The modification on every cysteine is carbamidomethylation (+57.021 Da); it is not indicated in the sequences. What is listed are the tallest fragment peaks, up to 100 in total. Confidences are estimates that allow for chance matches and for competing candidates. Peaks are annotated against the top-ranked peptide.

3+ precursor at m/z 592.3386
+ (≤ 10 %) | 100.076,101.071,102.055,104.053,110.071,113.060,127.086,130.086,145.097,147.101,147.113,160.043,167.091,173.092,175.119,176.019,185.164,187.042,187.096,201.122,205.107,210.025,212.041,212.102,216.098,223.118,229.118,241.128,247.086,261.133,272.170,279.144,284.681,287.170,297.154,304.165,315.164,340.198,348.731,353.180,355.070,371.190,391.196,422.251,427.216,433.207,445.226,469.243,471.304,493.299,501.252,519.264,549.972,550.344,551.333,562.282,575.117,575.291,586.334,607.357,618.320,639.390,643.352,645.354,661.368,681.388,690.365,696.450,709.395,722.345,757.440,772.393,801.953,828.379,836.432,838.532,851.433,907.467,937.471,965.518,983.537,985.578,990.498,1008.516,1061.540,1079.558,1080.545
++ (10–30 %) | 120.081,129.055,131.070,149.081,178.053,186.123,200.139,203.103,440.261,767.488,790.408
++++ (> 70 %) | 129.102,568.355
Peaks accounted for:
147.113 → y1
471.304 → y4
568.355 → y5
284.681 → y5^2+
696.450 → y6
348.731 → y6^2+
767.488 → y7
838.532 → y8
985.578 → y9
493.299 → y9^2+
607.357 → y11^2+
709.395 → y13^2+
801.953 → y15^2+
173.092 → b2
661.368 → b7
790.408 → b8
937.471 → b9
469.243 → b9^2+
1008.516 → b10
1079.558 → b11
129.102 → y1-H2O
130.086 → y1-NH3
551.333 → y5-NH3
212.102 → b3-H2O
340.198 → b4-H2O
643.352 → b7-H2O
772.393 → b8-H2O
990.498 → b10-H2O
1061.540 → b11-H2O
145.097 → a2
586.334 → prec-H2O^3+
287.170 → int. TGK
304.165 → int. GFV
422.251 → int. PPAR
433.207 → int. GFVE
102.055 → imm E
120.081 → imm F
Proposed sequence: ATGKGFVEFAAKPPARK - 0.99
Mods: none; Chemical formula: C82H131N23O21; Monoisotopic mass: 1773.9890 Da; Explained intensity: 52%; Protein: Paraspeckle component 1 (Pspc1, Q8R326); Protein positions: 194-210; Stretches of unproven order: A1-T2, G3-K4, G5-F6, P14-R16

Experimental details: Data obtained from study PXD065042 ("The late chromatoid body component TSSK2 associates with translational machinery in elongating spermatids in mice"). Source organism: Mus musculus. Recorded for this sample: strain: C57BL/6; material: testis lysate; treatment: anti-TSSK2 immunoprecipitation; extract: co-immunoprecipitation on Protein G beads. Digestion was done with trypsin. Mass spectrometer: Q Exactive HF. Fragmentation method: HCD.